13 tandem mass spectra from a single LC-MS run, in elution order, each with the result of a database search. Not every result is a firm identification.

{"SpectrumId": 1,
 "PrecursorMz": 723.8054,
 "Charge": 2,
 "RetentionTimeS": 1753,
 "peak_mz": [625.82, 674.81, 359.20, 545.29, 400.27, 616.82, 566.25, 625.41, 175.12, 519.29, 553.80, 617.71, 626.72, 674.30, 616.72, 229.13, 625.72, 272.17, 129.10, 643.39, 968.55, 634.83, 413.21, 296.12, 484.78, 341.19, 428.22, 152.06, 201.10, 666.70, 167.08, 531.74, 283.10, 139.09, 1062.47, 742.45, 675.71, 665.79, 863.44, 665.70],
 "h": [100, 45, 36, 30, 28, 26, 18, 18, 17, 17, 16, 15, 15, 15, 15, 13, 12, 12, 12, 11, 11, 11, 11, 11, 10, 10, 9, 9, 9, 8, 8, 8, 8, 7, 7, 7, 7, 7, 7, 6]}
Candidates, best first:
1. S[Phospho]GSS[Phospho]PEVKDKPR (toss-up, 50%)
2. SGS[Phospho]S[Phospho]PEVKDKPR (toss-up, 50%)
Same sequence; the site is what is uncertain.
Identified fragments (first sequence): 175.12 (y1), 272.17 (y2), 400.27 (y3), 643.39 (y5), 742.45 (y6), 968.55 (y8), 484.78 (y8²⁺), 519.29 (y9-H3PO4²⁺), 674.81 (parent-H3PO4²⁺)

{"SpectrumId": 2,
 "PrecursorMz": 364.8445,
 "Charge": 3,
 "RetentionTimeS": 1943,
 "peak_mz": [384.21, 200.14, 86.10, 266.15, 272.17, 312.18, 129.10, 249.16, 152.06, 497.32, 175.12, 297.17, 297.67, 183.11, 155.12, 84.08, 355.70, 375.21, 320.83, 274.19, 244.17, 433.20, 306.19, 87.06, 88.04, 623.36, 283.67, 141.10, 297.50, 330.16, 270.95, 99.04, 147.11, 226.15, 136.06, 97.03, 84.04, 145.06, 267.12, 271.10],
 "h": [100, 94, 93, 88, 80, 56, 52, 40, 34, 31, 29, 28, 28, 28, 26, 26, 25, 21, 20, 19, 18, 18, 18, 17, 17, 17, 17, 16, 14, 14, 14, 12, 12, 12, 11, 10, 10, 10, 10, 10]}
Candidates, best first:
1. NLGSGS[Phospho]PKPR (near certain, 99%)
Mods: phosphorylation on S6
Calculated mass: 1091.5125 Da
Precursor error: -0.7 ppm
Intensity explained: 56%
Cleavages seen: 4 of 9
Identified fragments: 175.12 (y1), 272.17 (y2), 497.32 (y4), 249.16 (y4²⁺), 433.20 (y8²⁺), 283.67 (y5-H3PO4²⁺), 623.36 (y6-H3PO4), 312.18 (y6-H3PO4²⁺), 355.70 (y7-H3PO4²⁺), 384.21 (y8-H3PO4²⁺), 87.06 (a1), 200.14 (a2), 145.06 (internal GS), 226.15 (internal PK), 84.08 (immonium K-NH3), 86.10 (immonium L/I)

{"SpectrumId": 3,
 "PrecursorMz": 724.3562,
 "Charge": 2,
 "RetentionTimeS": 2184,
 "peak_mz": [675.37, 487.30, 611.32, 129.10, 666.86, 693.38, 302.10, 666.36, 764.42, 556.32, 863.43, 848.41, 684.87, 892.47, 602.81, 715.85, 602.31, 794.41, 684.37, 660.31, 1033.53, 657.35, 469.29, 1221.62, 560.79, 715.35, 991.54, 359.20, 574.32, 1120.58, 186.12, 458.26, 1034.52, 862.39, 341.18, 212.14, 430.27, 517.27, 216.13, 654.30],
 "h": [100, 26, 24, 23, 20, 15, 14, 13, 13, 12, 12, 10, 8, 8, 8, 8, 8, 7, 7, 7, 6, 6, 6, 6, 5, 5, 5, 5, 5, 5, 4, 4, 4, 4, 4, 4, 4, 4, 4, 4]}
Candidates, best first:
1. KTEVQAHS[Phospho]PSRK (very likely, 95%)
Mods: phosphorylation on S8
Calculated mass: 1446.6980 Da
Precursor error: -0.1 ppm
Intensity explained: 75%
Cleavages seen: 6 of 11
Identified fragments: 487.30 (y4), 654.30 (y5), 862.39 (y7), 660.31 (y11²⁺), 458.26 (b4), 657.35 (b6), 794.41 (b7), 129.10 (y1-H2O), 469.29 (y4-H2O), 556.32 (y5-H3PO4), 693.38 (y6-H3PO4), 764.42 (y7-H3PO4), 892.47 (y8-H3PO4), 991.54 (y9-H3PO4), 1120.58 (y10-H3PO4), 560.79 (y10-H3PO4²⁺), 611.32 (y11-H3PO4²⁺), 212.14 (b2-H2O), 341.18 (b3-H2O), 863.43 (b8-H3PO4), 602.31 (b11-H3PO4²⁺), 430.27 (a4), 675.37 (parent-H3PO4²⁺), 715.35 (parent-H2O²⁺), 715.85 (parent-NH3²⁺), 602.81 (b11-H3PO4²⁺ M+1)

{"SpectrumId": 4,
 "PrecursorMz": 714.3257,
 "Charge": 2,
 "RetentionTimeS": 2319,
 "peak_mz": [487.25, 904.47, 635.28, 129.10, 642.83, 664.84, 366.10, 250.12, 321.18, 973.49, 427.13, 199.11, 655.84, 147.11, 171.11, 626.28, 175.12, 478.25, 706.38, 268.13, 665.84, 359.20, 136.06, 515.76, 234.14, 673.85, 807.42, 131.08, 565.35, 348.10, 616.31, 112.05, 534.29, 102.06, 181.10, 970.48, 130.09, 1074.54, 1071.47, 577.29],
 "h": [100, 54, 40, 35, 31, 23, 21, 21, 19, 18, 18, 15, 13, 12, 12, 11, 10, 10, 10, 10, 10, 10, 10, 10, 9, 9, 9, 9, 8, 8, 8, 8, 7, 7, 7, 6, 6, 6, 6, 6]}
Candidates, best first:
1. SAPTS[Phospho]PTATNVSSK (near certain, 99%)
Mods: phosphorylation on S5
Calculated mass: 1426.6341 Da
Precursor error: +1.9 ppm
Intensity explained: 65%
Cleavages seen: 9 of 13
Identified fragments: 147.11 (y1), 234.14 (y2), 321.18 (y3), 534.29 (y5), 706.38 (y7), 807.42 (y8), 904.47 (y9), 1071.47 (y10), 635.28 (y12²⁺), 129.10 (y1-H2O), 130.09 (y1-NH3), 973.49 (y10-H3PO4), 487.25 (y10-H3PO4²⁺), 1074.54 (y11-H3PO4), 626.28 (y12-H2O²⁺), 131.08 (a2), 171.11 (internal PT-CO), 181.10 (internal PT-H2O), 199.11 (internal PT), 348.10 (internal PTS[Phospho]-H2O), 366.10 (internal PTS[Phospho])

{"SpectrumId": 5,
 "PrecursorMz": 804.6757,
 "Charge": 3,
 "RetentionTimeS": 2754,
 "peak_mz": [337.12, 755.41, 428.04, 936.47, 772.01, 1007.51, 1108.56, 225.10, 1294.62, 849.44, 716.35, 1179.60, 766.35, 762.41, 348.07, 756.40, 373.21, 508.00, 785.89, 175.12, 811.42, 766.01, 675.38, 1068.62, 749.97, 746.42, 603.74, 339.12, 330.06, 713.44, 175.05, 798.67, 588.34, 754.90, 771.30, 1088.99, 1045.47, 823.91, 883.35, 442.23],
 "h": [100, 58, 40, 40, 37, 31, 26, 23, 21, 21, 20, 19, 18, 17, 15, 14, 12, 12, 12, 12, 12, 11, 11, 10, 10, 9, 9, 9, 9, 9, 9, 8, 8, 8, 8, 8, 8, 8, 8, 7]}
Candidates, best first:
1. HSDS[Phospho]GSDSKHDATASSSSAAATVR (toss-up, 55%)
2. HSDSGS[Phospho]DSKHDATASSSSAAATVR (toss-up, 40%)
Same sequence; the site is what is uncertain.
Identified fragments (first sequence): 175.12 (y1), 588.34 (y6), 675.38 (y7), 762.41 (y8), 849.44 (y9), 936.47 (y10), 1007.51 (y11), 1108.56 (y12), 1179.60 (y13), 1294.62 (y14), 716.35 (y15²⁺), 823.91 (y17²⁺), 225.10 (b2), 1045.47 (y22-H3PO4²⁺), 1088.99 (y23-H3PO4²⁺), 883.35 (b9-H3PO4), 603.74 (b12-H3PO4²⁺), 772.01 (parent-H3PO4³⁺), 798.67 (parent-H2O³⁺)

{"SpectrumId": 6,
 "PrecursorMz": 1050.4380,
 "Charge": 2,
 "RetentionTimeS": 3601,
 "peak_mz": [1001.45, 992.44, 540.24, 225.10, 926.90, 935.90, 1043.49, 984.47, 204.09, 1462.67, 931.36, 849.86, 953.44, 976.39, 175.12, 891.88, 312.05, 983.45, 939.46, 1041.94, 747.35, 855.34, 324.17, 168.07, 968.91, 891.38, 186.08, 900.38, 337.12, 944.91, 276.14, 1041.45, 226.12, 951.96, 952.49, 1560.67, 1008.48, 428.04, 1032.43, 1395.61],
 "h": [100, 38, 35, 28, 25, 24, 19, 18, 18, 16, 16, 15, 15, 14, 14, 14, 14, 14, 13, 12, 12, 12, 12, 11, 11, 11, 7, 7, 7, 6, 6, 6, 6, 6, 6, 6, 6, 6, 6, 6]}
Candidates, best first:
1. HSVTDKRDS[Phospho]EEESESTAL (toss-up, 60%)
2. HSVTDKRDSEEES[Phospho]ESTAL (long shot, 30%)
Same sequence; the site is what is uncertain.
Identified fragments (first sequence): 225.10 (b2), 324.17 (b3), 540.24 (b5), 939.46 (b8), 855.34 (b14²⁺), 1462.67 (y13-H3PO4), 1008.48 (b9-H3PO4), 1395.61 (b12-H3PO4), 849.86 (b15-H3PO4²⁺), 900.38 (b16-H3PO4²⁺), 935.90 (b17-H3PO4²⁺), 976.39 (b17-NH3²⁺), 1001.45 (parent-H3PO4²⁺), 1041.45 (parent-H2O²⁺), 1041.94 (parent-NH3²⁺)

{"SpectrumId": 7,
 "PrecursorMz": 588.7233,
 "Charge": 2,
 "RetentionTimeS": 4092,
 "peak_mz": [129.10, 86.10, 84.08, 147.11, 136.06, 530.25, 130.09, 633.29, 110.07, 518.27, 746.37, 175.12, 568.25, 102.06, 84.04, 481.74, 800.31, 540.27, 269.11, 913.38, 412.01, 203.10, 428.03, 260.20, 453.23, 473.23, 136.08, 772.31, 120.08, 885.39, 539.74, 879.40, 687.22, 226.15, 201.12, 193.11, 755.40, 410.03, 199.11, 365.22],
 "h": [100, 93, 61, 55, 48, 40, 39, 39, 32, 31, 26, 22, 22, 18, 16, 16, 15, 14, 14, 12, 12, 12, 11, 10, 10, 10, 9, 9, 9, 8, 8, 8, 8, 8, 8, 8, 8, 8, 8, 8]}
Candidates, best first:
1. S[Phospho]S[Phospho]SFKDFAK (toss-up, 45%)
2. S[Phospho]SS[Phospho]FKDFAK (long shot, 35%)
3. SS[Phospho]S[Phospho]FKDFAK (long shot, 10%)
Same sequence; the site is what is uncertain.
Identified fragments (first sequence): 147.11 (y1), 365.22 (y3), 755.40 (y6), 129.10 (y1-H2O), 130.09 (y1-NH3), 201.12 (y2-NH3), 539.74 (parent-H3PO4²⁺), 84.08 (immonium K-NH3), 120.08 (immonium F)

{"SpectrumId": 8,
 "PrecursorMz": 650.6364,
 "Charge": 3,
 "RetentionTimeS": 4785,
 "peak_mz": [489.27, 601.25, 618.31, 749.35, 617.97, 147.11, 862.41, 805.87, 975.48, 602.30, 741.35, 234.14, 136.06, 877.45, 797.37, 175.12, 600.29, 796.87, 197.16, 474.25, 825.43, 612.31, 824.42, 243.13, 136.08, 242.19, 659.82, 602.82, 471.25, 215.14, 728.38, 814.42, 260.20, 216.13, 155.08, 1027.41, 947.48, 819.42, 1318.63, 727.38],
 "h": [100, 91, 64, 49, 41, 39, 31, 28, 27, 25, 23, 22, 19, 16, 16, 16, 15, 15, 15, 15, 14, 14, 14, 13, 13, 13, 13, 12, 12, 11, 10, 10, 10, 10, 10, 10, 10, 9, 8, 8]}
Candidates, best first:
1. KLEYDS[Phospho]GSLKMEPGTSK (toss-up, 60%)
2. KLEYDSGS[Phospho]LKMEPGTSK (toss-up, 40%)
Same sequence; the site is what is uncertain.
Identified fragments (first sequence): 147.11 (y1), 234.14 (y2), 489.27 (y5), 618.31 (y6), 749.35 (y7), 877.45 (y8), 242.19 (b2), 216.13 (y2-H2O), 471.25 (y5-H2O), 600.29 (y6-H2O), 602.30 (y12-H3PO4²⁺), 1318.63 (y13-H3PO4), 659.82 (y13-H3PO4²⁺), 741.35 (y14-H3PO4²⁺), 805.87 (y15-H3PO4²⁺), 975.48 (b9-H3PO4), 617.97 (parent-H3PO4³⁺), 155.08 (internal PG), 215.14 (internal LE-CO), 243.13 (internal LE), 136.08 (immonium Y)

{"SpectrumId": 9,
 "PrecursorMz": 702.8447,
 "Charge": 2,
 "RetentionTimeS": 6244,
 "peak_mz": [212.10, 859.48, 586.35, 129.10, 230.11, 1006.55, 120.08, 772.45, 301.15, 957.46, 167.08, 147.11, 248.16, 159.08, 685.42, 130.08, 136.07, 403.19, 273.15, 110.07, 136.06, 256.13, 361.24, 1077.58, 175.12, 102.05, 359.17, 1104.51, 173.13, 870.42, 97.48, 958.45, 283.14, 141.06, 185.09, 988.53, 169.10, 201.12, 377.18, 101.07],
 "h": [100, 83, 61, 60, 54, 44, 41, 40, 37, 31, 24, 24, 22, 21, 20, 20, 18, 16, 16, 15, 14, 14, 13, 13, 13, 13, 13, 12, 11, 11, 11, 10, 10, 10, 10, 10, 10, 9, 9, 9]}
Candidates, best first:
1. ASAAFSSVGS[Phospho]VITK (near certain, 99%)
Mods: phosphorylation on S10
Calculated mass: 1403.6698 Da
Precursor error: +3.6 ppm
Intensity explained: 77%
Cleavages seen: 8 of 13
Identified fragments: 147.11 (y1), 248.16 (y2), 361.24 (y3), 870.42 (y8), 957.46 (y9), 1104.51 (y10), 159.08 (b2), 230.11 (b3), 301.15 (b4), 129.10 (y1-H2O), 130.08 (y1-NH3), 586.35 (y6-H3PO4), 685.42 (y7-H3PO4), 772.45 (y8-H3PO4), 859.48 (y9-H3PO4), 1006.55 (y10-H3PO4), 1077.58 (y11-H3PO4), 141.06 (b2-H2O), 212.10 (b3-H2O), 283.14 (b4-H2O), 273.15 (a4), 377.18 (internal SAAF), 120.08 (immonium F)

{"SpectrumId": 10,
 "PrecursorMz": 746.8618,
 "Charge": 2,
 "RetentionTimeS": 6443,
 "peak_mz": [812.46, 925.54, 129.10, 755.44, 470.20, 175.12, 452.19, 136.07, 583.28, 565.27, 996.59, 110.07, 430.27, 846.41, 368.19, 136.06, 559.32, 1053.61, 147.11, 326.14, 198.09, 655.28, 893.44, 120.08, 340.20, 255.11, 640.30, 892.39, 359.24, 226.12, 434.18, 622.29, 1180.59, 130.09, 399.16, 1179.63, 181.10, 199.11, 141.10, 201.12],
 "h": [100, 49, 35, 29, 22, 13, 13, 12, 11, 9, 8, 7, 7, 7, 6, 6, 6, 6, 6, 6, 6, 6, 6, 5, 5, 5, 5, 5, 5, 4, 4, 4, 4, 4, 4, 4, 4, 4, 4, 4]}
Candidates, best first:
1. GSAGS[Phospho]GAIGPVEAAIR (toss-up, 55%)
2. GS[Phospho]AGSGAIGPVEAAIR (toss-up, 45%)
Same sequence; the site is what is uncertain.
Identified fragments (first sequence): 175.12 (y1), 359.24 (y3), 430.27 (y4), 559.32 (y5), 755.44 (y7), 812.46 (y8), 925.54 (y9), 996.59 (y10), 1053.61 (y11), 198.09 (b3-H2O), 255.11 (b4-H2O), 399.16 (b6-H3PO4), 470.20 (b7-H3PO4), 583.28 (b8-H3PO4), 640.30 (b9-H3PO4)

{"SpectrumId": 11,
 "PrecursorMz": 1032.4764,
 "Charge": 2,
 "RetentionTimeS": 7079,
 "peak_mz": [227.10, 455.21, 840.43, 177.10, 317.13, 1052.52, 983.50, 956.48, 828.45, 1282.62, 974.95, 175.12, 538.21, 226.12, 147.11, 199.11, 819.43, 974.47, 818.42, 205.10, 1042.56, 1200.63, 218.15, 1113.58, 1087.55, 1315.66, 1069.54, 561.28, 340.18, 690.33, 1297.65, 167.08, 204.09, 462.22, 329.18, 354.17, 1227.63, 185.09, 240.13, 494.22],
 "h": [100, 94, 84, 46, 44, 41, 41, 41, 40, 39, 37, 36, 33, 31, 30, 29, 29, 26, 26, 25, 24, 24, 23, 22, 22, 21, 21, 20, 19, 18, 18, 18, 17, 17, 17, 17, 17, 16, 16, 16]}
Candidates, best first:
1. [Gln->pyro-Glu]-QAEPELDLSS[Phospho]IKEVDEAK (likely, 65%)
2. [Gln->pyro-Glu]-QAEPELDLS[Phospho]SIKEVDEAK (long shot, 35%)
Same sequence; the site is what is uncertain.
Identified fragments (first sequence): 147.11 (y1), 218.15 (y2), 462.22 (y4), 561.28 (y5), 690.33 (y6), 818.42 (y7), 538.21 (b5), 329.18 (y3-H2O), 1087.55 (y10-H3PO4), 1200.63 (y11-H3PO4), 1315.66 (y12-H3PO4), 340.18 (internal PEL), 455.21 (internal PELD)

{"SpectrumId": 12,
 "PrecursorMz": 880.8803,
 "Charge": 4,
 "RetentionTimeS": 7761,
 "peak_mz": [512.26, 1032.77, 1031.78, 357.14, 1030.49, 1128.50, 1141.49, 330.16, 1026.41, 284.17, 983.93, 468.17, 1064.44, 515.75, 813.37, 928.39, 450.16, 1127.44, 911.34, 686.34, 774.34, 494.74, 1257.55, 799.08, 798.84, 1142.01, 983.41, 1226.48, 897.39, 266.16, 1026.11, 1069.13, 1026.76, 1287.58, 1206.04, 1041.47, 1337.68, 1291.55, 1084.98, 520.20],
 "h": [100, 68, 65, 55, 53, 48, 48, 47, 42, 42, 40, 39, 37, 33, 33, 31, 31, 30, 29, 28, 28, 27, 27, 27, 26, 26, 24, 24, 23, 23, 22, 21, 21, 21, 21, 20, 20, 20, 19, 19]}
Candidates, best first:
1. SIEPGSDYYELSDTRESVHESIDTMS[Phospho]PMHK (very likely, 85%)
2. SIEPGSDYYELSDTRESVHESIDT[Phospho]MSPMHK (long shot, 5%)
Same sequence; the site is what is uncertain.
Mods: phosphorylation on S26
Calculated mass: 3519.4847 Da
Precursor error: +2.1 ppm
Intensity explained: 44%
Cleavages seen: 5 of 29
Identified fragments (first sequence): 284.17 (y2), 512.26 (y4), 911.34 (y7), 1226.48 (y10), 1064.44 (y27³⁺), 330.16 (b3), 266.16 (y2-H2O), 813.37 (y7-H3PO4), 928.39 (y8-H3PO4), 1041.47 (y9-H3PO4), 1128.50 (y10-H3PO4), 1257.55 (y11-H3PO4), 1084.98 (y19-H3PO4²⁺), 1206.04 (y21-H3PO4²⁺), 1287.58 (y22-H3PO4²⁺), 357.14 (internal PGSD), 520.20 (internal PGSDY)

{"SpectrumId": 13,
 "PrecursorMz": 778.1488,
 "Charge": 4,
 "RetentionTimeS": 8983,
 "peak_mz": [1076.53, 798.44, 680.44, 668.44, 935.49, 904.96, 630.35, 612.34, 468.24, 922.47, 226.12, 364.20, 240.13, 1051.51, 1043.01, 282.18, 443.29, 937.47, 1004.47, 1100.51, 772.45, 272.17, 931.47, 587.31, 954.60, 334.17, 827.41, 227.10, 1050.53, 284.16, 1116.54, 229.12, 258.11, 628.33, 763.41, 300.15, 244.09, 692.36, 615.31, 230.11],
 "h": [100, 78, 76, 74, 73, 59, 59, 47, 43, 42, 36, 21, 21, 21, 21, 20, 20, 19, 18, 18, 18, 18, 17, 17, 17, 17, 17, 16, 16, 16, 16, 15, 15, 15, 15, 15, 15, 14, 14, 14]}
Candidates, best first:
1. AKSPVFPALGEASS[Phospho]DDDLFQSAKPKPAKK (toss-up, 50%)
2. AKSPVFPALGEAS[Phospho]SDDDLFQSAKPKPAKK (long shot, 30%)
3. AKSPVFPALGEASSDDDLFQS[Phospho]AKPKPAKK (long shot, 10%)
Same sequence; the site is what is uncertain.
Identified fragments (first sequence): 443.29 (y4), 668.44 (y6), 954.60 (y9), 827.41 (y23³⁺), 630.35 (b6), 364.20 (b7²⁺), 798.44 (b8), 628.33 (b13²⁺), 922.47 (y17-H3PO4²⁺), 612.34 (b6-H2O), 258.11 (internal GEA), 282.18 (internal PAL), 284.16 (internal SPV), 300.15 (internal LGE), 468.24 (internal PALGE)

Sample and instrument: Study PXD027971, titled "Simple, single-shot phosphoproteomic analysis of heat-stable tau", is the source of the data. Organisms in this study: Macaca mulatta and Rattus norvegicus. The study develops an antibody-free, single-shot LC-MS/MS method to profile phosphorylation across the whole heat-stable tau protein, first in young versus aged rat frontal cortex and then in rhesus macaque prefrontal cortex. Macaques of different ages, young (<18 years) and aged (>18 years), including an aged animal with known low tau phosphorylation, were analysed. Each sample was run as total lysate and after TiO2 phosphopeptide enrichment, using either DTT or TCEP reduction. Experimental condition: material: dorsolateral prefrontal cortex; time: 25.3 years of age; age group: aged; extract: heat-stable fraction, TiO2 phosphopeptide enrichment. Proteolysis was carried out with trypsin. Spectra from Q Exactive.